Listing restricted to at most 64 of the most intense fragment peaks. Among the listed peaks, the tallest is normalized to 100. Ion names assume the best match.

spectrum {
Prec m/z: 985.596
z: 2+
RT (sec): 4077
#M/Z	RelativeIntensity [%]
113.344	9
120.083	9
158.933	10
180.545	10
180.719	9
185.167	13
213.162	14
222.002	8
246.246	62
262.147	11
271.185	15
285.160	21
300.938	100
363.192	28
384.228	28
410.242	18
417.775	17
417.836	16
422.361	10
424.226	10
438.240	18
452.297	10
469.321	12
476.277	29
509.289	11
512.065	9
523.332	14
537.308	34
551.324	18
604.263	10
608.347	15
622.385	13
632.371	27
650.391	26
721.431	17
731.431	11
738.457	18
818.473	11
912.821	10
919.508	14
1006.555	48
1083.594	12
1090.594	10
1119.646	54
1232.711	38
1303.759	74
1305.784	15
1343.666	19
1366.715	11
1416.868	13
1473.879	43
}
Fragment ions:
y2 +DK: 262.147
y3 +T: 363.192
y4 +I: 476.277
y6 +GV: 632.371
y7 +V: 731.431
y8 +S: 818.473
y9 +T: 919.508
y10 +S: 1006.555
y11 +I: 1119.646
y12 +I: 1232.711
y13 +A: 1303.759
y14 +I: 1416.868
y15 +G: 1473.879
b2 +VL: 213.162
b4 +NG: 384.228
b8: 738.457
y11-H2O++: 551.324
y12-NH3++: 608.347
b6-NH3: 537.308
b7-NH3: 650.391
b8-NH3: 721.431
a2: 185.167
LNG internal: 285.160
Peptide call: VLNGLGIAIISTSVGVITDK (prob. 99%)
Formula: C88H156N22O28; Calculated mass: 1969.1459 Da; Explained intensity: 56%; Bond coverage: 15 of 19; Order not fixed by the main ion series: V1-L2, N3-G4, G15-V16, D19-K20

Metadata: Conditions of this sample: material: bacterial cells; medium: meat simulation medium; time: exponential growth phase. Enzyme used for proteolysis: trypsin. Setup: Q Exactive HF-X, HCD.